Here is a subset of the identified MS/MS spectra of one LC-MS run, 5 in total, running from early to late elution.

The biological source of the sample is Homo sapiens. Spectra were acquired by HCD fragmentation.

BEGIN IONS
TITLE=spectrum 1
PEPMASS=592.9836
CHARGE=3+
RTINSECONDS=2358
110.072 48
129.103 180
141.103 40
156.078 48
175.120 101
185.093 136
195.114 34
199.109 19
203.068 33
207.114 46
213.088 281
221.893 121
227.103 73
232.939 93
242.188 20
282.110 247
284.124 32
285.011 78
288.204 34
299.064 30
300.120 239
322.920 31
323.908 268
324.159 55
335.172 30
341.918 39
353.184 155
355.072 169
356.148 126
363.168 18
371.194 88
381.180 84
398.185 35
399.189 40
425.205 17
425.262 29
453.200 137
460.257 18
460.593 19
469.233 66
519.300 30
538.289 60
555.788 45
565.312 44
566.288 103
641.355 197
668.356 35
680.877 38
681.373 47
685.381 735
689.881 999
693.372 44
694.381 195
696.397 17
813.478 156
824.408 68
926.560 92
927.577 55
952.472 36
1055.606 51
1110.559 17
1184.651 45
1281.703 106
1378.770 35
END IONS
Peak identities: 175.12 y1, 288.20 y2, 425.26 y3, 685.38 y5, 813.48 y6, 926.56 y7, 1055.61 y8, 1184.65 y9, 1281.70 y10, 641.36 y10^2, 689.88 y11^2, 213.09 b2, 300.12 b3, 399.19 b4, 668.36 y5-17, 519.30 y8-18^2, 680.88 y11-18^2, 681.37 y11-17^2, 282.11 b3-18, 381.18 b4-18, 185.09 a2, 371.19 a4, 195.11 int. PP, 199.11 int. PE-28, 203.07 int. DS, 227.10 int. PE, 242.19 int. LK, 324.16 int. PPE, 356.15 int. PEE, 398.19 int. PYH, 453.20 int. PPEE, 469.23 int. PEEL, 566.29 int. PPEEL, 694.38 int. PPEELK, 110.07 immonium H
Sequence: PDSVPPEELKPYHIR
Conf.: 99%
Cleavages seen: 12 of 14
Stretches of unproven order: P1-D2, P11-Y12

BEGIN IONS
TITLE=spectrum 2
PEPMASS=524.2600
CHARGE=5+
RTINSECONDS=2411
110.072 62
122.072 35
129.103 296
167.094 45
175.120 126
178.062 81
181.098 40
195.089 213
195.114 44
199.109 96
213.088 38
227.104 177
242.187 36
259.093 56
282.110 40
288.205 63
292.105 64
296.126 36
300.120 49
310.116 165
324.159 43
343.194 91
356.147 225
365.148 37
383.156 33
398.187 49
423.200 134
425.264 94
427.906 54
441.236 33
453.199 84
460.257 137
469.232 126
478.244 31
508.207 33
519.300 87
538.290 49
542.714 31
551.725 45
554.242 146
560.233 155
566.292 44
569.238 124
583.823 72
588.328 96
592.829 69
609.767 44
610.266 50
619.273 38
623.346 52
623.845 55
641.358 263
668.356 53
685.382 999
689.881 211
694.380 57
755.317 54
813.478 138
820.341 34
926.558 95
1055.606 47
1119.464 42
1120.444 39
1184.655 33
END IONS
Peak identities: 175.12 y1, 288.21 y2, 425.26 y3, 588.33 y4, 685.38 y5, 343.19 y5^2, 813.48 y6, 926.56 y7, 1055.61 y8, 1184.66 y9, 592.83 y9^2, 641.36 y10^2, 427.91 y10^3, 689.88 y11^2, 460.26 y11^3, 668.36 y5-17, 519.30 y8-18^2, 583.82 y9-18^2, 181.10 int. TP-18, 195.11 int. PP, 199.11 int. TP, 213.09 int. PD, 227.10 int. PE, 242.19 int. LK, 259.09 int. EE, 282.11 int. PDS-18, 300.12 int. PDS, 324.16 int. PPE, 356.15 int. PEE, 398.19 int. PYH, 453.20 int. PPEE, 469.23 int. PEEL, 694.38 int. PPEELK, 110.07 immonium H
Sequence: [+42.0106]-HDLMSNTPDSVPPEELKPYHIR
Conf.: 99%
Cleavages seen: 11 of 21
Stretches of unproven order: H1-V11

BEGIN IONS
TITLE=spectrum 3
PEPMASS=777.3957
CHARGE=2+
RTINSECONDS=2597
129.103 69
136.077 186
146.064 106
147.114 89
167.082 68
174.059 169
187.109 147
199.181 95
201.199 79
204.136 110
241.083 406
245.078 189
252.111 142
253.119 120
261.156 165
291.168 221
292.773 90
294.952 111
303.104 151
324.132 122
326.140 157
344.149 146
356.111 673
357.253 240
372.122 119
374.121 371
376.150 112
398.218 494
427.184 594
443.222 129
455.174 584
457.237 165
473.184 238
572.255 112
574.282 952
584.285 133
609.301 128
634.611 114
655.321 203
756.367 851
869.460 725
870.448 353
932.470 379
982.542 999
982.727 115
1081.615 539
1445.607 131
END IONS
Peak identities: 147.11 y1, 261.16 y2, 398.22 y3, 584.29 y5, 655.32 y6, 756.37 y7, 869.46 y8, 982.54 y9, 1081.62 y10, 374.12 b3, 473.18 b4, 572.26 b5, 129.10 y1-18, 241.08 b2-18, 356.11 b3-18, 455.17 b4-18, 245.08 int. ED, 252.11 int. HN, 324.13 int. GEH, 326.14 int. EDV-18, 344.15 int. EDV
Sequence: EEDVVLLTAGEHNK
Conf.: 99%
Cleavages seen: 10 of 13
Stretches of unproven order: E1-D3, G10-E11

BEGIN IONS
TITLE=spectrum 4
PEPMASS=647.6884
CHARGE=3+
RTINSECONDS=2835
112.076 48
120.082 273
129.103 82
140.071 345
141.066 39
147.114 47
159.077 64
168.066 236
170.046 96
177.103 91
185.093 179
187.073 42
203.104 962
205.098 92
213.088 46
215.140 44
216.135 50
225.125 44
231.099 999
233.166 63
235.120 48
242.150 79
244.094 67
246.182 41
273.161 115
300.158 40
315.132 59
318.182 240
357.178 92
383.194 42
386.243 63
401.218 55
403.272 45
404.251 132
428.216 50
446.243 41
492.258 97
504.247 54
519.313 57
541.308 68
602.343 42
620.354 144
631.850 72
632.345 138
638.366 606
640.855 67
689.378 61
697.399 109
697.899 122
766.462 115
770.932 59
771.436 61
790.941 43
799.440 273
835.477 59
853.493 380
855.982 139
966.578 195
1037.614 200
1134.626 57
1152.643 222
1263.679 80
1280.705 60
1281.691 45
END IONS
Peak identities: 147.11 y1, 246.18 y2, 404.25 y4, 541.31 y5, 638.37 y6, 766.46 y7, 853.49 y8, 966.58 y9, 1037.61 y10, 519.31 y10^2, 1152.64 y11, 1280.71 y12, 640.86 y12^2, 697.40 y13^2, 770.93 y14^2, 799.44 y15^2, 855.98 y16^2, 231.10 b2, 129.10 y1-18, 386.24 y4-18, 620.35 y6-18, 835.48 y8-18, 1134.63 y11-18, 1263.68 y12-17, 631.85 y12-18^2, 632.35 y12-17^2, 213.09 b2-18, 383.19 b4-18, 203.10 a2, 141.07 int. GT-18, 159.08 int. GT, 177.10 int. GF-28, 187.07 int. DA, 205.10 int. GF, 216.14 int. SK, 235.12 int. PH, 242.15 int. LQ, 244.09 int. QD, 300.16 int. EIG, 315.13 int. QDA, 318.18 int. IGF, 357.18 int. LQD, 428.22 int. LQDA, 446.24 int. GFLQ, 492.26 int. PHGTV, 504.25 int. FLQD, 120.08 immonium F, 697.90 y13^2 iso1, 771.44 y14^2 iso1
Sequence: TEIGFLQDALSKPHGTVK
Conf.: 99%
Cleavages seen: 15 of 17
Stretches of unproven order: T1-E2, G15-T16

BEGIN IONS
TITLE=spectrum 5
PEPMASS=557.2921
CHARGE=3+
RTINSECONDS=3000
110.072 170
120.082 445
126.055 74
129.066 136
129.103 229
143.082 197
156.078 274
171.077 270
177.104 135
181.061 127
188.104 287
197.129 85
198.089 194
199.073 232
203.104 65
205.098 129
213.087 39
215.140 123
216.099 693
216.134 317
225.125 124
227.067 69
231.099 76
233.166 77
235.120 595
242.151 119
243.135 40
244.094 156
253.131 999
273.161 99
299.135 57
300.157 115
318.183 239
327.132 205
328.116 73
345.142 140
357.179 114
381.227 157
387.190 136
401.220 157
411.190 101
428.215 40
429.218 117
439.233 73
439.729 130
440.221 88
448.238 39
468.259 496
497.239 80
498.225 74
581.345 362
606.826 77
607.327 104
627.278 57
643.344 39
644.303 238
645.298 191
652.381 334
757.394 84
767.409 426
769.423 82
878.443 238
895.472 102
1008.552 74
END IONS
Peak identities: 156.08 y1, 253.13 y2, 381.23 y3, 468.26 y4, 581.35 y5, 652.38 y6, 767.41 y7, 895.47 y8, 448.24 y8^2, 1008.55 y9, 606.83 y11^2, 216.10 b2, 345.14 b3, 235.12 y2-18, 318.18 y6-17^2, 878.44 y8-17, 439.23 y8-18^2, 439.73 y8-17^2, 198.09 b2-18, 199.07 b2-17, 327.13 b3-18, 328.12 b3-17, 440.22 b4-18, 497.24 b5-18, 498.23 b5-17, 644.30 b6-18, 757.39 b7-18, 188.10 a2, 177.10 int. GF-28, 203.10 int. TE-28, 205.10 int. GF, 213.09 int. TE-18, 215.14 int. EI-28, 216.13 int. SK, 225.13 int. EI-18, 231.10 int. TE, 242.15 int. LQ, 243.14 int. EI, 244.09 int. QD, 300.16 int. EIG, 357.18 int. LQD, 387.19 int. DALS, 428.22 int. LQDA, 110.07 immonium H, 120.08 immonium F, 607.33 y11^2 iso1
Sequence: NTEIGFLQDALSKPH
Conf.: 99%
Cleavages seen: 12 of 14
Stretches of unproven order: N1-T2, G5-F6